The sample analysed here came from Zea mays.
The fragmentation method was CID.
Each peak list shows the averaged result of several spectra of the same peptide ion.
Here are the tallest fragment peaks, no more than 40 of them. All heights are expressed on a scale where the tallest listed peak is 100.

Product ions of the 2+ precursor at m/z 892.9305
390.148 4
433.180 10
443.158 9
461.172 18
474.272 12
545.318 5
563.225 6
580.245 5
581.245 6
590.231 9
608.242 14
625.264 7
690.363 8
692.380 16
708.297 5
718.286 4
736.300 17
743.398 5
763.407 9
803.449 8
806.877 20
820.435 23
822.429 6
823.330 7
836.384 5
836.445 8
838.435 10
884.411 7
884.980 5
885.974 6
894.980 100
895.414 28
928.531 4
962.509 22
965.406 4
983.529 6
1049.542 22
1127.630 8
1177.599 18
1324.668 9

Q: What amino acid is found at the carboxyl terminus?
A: Residue: arginine (R).

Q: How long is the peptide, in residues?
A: 17 amino acid residues.

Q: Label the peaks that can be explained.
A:
m/z 433.180: a5
m/z 443.158: b5-H2O
m/z 461.172: b5
m/z 474.272: y3
m/z 545.318: y4
m/z 580.245: a6
m/z 590.231: b6-H2O
m/z 608.242: b6
m/z 692.380: y5
m/z 708.297: a7
m/z 718.286: b7-H2O
m/z 736.300: b7
m/z 763.407: y6
m/z 806.877: y15^2
m/z 820.435: y7
m/z 823.330: b8
m/z 884.411: prec-NH3^2
m/z 962.509: y9
m/z 965.406: b10
m/z 1049.542: y10
m/z 1177.599: y11
m/z 1324.668: y12

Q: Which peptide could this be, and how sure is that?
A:
1) TAC[Carbamidomethyl]GAFQSAAGAFAWLR: high

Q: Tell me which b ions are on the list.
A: b5, b6, b7, b8 and b10.

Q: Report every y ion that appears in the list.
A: y3, y4, y5, y6, y7, y9, y10, y11, y12 and y15.

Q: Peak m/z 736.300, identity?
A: Ion: b7. m/z: 736.300. Corresponds to the first 7 residues (TACGAFQ), charge 1+.